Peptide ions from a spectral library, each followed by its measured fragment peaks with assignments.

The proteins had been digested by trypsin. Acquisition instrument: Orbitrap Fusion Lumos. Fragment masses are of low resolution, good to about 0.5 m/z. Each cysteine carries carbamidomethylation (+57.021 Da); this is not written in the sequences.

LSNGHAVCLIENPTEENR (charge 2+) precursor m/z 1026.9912
* 1544.52;24.5
* 1543.68;12.6
* 1219.69;12.2
* 970.37;9.8 y8-18 or y17^2
* 924.83;16.4
* 897.44;10.2
* 869.99;10.4 y15^2
* 865.48;14.6
* 861.61;23.7
* 859.38;63.5 y7
* 842.04;22.5
* 839.27;30.0 b8
* 822.15;31.8
* 818.24;17.4
* 811.39;24.5 a8
* 781.87;30.7
* 745.29;100.0 y6
* 729.04;24.7
* 720.33;12.4
* 717.21;18.8
* 711.07;11.0
* 698.17;11.5
* 688.08;8.3
* 679.42;17.6 b7
* 651.39;20.8 a7
* 623.05;13.8
* 581.46;23.4
* 580.16;28.2 b6
* 566.27;22.0
* 562.11;26.9
* 552.23;60.9 a6
* 529.27;17.6 y4-18
* 521.12;16.4
* 509.23;49.5 b5
* 481.13;52.0 a5
* 477.27;11.4
* 466.95;11.3
* 463.20;14.9
* 446.23;17.6
* 443.47;11.8
* 405.99;11.2
* 400.97;18.6
* 380.32;24.4
* 373.01;13.1
* 368.21;9.4
* 365.24;28.3
* 351.01;11.6
* 346.09;14.1
* 309.20;13.6
* 302.00;10.9
* 293.51;14.5
* 289.10;38.0 y2
* 266.05;12.7
* 261.19;12.8
* 251.14;15.0
* 178.13;31.6
* 175.13;38.3 y1
* 172.32;17.4
* 167.10;12.8
* 163.96;22.2
* 152.08;11.2
* 147.38;12.0
* 126.16;9.2
* 110.14;63.8 imm(H)
Estimated probability: 0.99

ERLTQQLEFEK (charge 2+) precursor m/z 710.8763
* 1246.58;7.5 a10
* 998.52;30.0 b8
* 970.53;30.0 a8
* 887.55;6.4
* 870.34;6.5 b7 isotope
* 869.48;53.4 b7
* 852.59;7.5
* 851.57;8.1
* 841.46;40.8
* 793.27;11.4 y6
* 776.56;6.1
* 756.35;88.8 b6
* 739.38;11.1 b6-17
* 728.32;14.3
* 702.63;15.0
* 701.92;34.7 p-18^2
* 693.29;8.2
* 665.38;12.8 y5
* 647.36;7.6
* 646.29;32.9 y10^2
* 628.30;33.7 b5
* 600.35;10.8 a5
* 593.12;6.5
* 584.15;13.5
* 553.08;6.3 y4 isotope
* 552.27;20.1 y4
* 534.11;14.4
* 499.97;29.0 b8^2
* 491.13;8.0
* 482.08;8.4
* 465.24;6.8
* 435.14;16.7
* 426.67;14.7
* 423.21;74.9 y3
* 421.30;13.0
* 387.19;11.8
* 378.70;36.6 b6^2
* 371.10;8.9 a3
* 369.72;15.4
* 364.37;7.0
* 361.25;7.9
* 334.18;14.7
* 323.21;12.5
* 277.06;21.0
* 276.14;47.0 y2
* 269.14;14.9 b2-17
* 258.16;61.0 a2
* 249.07;15.4
* 243.15;10.1
* 240.12;24.3
* 230.13;7.2
* 215.05;7.9
* 195.14;6.1
* 187.12;9.6
* 186.21;11.9
* 159.08;16.3
* 157.06;5.8
* 147.13;100.0 y1
* 141.15;9.1
* 136.04;6.6
* 130.13;51.3
* 129.17;73.6 y1-18
* 120.10;73.1 imm(F)
* 102.04;20.8 a1
Estimated probability: 0.99

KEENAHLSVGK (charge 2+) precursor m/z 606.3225
* 973.43;5.3
* 909.39;10.4 b8
* 891.29;13.9 b8-18
* 873.49;3.6
* 860.47;10.4
* 822.30;7.1 b7
* 804.36;8.9 b7-18
* 729.33;5.3
* 711.25;3.5
* 707.31;7.0
* 695.41;3.6
* 679.38;3.8
* 618.31;7.5
* 597.34;49.7 p-18^2
* 594.30;13.0
* 588.27;9.3
* 584.12;7.6
* 576.27;15.0
* 574.78;8.3
* 536.10;4.5
* 525.22;5.8
* 515.87;5.4
* 505.15;23.7
* 467.20;6.6
* 466.24;10.9
* 448.23;5.8
* 447.15;4.0
* 446.18;5.3
* 440.34;4.6
* 411.79;6.0
* 405.23;4.4
* 393.29;4.3
* 390.26;30.7 y4
* 356.27;17.5 y7^2
* 352.24;4.8
* 345.29;4.8
* 316.19;5.9
* 308.12;6.5
* 303.24;23.4 y3
* 297.90;6.2
* 290.15;10.7
* 258.19;5.4 b2
* 244.11;3.5
* 243.06;8.3
* 239.16;48.6
* 233.12;3.3
* 228.26;5.0
* 221.06;4.4
* 211.06;6.5
* 204.13;64.1 y2
* 203.01;4.8
* 197.21;3.6
* 195.03;7.1
* 187.19;5.0
* 186.15;15.0 y2-18
* 169.11;10.0
* 166.12;8.1
* 159.16;4.7
* 142.08;4.0
* 141.06;12.3
* 130.13;17.3 y1-17
* 129.15;8.1 y1-18
* 110.11;100.0 imm(H)
* 102.17;3.6
Estimated probability: 0.90